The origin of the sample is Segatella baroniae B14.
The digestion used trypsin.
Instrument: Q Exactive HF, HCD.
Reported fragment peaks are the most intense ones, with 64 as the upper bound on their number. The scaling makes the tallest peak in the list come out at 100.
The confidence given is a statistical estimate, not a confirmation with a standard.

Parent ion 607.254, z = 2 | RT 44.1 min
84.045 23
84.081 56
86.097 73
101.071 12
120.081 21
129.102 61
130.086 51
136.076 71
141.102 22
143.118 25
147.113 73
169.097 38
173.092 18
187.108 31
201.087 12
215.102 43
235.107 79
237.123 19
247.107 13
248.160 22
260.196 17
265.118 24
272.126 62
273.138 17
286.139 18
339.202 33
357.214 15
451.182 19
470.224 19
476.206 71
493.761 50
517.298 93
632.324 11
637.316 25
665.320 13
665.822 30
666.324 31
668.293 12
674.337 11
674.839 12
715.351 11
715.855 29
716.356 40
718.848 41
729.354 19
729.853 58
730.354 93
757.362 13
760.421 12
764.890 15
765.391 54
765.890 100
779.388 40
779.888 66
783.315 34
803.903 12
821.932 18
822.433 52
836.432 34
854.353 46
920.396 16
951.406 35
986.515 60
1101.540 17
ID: DFPADEDNYK
Certainty: 99%
Not ruled out: none
Modified residues: none
Elemental formula: C53H72N12O21
Matched intensity: 28%
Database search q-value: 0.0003
From protein: OmpA-related protein (PBR_2166, D8DWT8)
Residues: 349-358
Taxon: Segatella baroniae
Measured neutral mass: 1212.493 Da
Order taken from the database: D1-F2, E6-Y9
Fragment ions: 84.045 imm(E-H2O) | 84.081 imm(K-NH3) | 120.081 imm(F) | 129.102 y1-H2O | 130.086 y1-NH3 | 136.076 imm(Y) | 147.113 y1 | 235.107 a2 | 476.206 y8++ | 668.293 y5 | 783.315 y6 | 854.353 y7 | 951.406 y8